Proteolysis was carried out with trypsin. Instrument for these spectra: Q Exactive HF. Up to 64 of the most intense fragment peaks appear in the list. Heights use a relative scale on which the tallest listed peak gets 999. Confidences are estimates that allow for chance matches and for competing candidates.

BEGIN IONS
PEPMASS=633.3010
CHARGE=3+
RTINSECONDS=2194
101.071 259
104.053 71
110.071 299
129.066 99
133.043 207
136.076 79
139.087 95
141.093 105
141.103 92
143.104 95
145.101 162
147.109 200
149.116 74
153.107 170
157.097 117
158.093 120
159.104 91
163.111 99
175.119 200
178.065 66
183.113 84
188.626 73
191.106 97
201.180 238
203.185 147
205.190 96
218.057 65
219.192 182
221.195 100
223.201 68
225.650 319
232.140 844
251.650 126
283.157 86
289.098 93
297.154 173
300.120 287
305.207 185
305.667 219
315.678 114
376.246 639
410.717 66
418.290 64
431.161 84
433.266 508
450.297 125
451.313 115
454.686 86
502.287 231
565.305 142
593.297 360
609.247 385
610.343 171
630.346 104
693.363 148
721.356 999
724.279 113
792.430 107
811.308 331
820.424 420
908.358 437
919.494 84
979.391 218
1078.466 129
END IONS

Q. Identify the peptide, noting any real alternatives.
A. (itraq8)-AGC(cam)QVVAPSDMMDGR
Posterior probability: 99%

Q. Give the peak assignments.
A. [(721.36, "b4"), (232.14, "y2"), (376.25, "b1"), (433.27, "b2"), (908.36, "y8"), (820.42, "b5"), (609.25, "y5"), (593.30, "b3"), (811.31, "y7"), (300.12, "int. PSD"), (101.07, "immonium Q"), (979.39, "y9"), (133.04, "immonium C(cam)"), (175.12, "y1"), (693.36, "a4"), (565.31, "a3"), (1078.47, "y10"), (158.09, "y1-NH3"), (724.28, "y6"), (792.43, "a5"), (289.10, "int. C(cam)Q"), (454.69, "y8²⁺"), (431.16, "int. PSDM"), (919.49, "b6"), (104.05, "immonium M"), (218.06, "int. GC(cam)")]

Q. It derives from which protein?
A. Delta-aminolevulinic acid dehydratase (ALAD, A0A452FCW4), residues 163 to 177; the same sequence is also encoded elsewhere (other genes: 1).

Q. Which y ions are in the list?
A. y1, y2, y5, y6, y7, y8, y9 and y10.

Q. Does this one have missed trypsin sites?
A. Zero.